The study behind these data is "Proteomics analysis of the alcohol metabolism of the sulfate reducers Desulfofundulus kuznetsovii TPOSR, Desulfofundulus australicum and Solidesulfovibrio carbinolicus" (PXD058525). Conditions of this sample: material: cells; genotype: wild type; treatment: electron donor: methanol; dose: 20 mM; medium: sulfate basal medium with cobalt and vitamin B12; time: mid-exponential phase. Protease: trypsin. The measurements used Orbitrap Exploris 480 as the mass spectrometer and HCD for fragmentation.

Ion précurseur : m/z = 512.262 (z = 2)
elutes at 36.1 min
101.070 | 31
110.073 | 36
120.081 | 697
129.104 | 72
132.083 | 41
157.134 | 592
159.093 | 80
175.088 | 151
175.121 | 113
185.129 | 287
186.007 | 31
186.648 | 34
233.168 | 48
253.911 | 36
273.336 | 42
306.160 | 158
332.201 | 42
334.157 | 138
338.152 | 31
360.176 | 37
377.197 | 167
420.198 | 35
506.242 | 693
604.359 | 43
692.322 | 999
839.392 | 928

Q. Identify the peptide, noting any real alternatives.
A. ALFWEMAR 99%

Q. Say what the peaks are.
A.
692.322 → y5
839.392 → y6
120.081 → imm(F)
506.242 → y4
157.134 → a2
185.129 → b2
377.197 → y3
306.160 → internal FW-CO
334.157 → internal FW
175.121 → y1
159.093 → imm(W)
332.201 → b3
360.176 → y3-NH3
420.198 → y6^2
338.152 → y5-NH3^2

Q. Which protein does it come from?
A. diguanylate cyclase (C3Y92_16435, A0A4P6HNB5, Solidesulfovibrio carbinolicus), residues 364 to 371.

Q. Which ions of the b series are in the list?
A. b2 and b3.

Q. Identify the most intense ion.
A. The signal at m/z 692.322 corresponds to y5, namely the last 5 residues (WEMAR), charge 1+.

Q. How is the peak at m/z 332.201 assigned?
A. m/z 332.201 is due to b3, that is, the first 3 residues (ALF), charge 1+.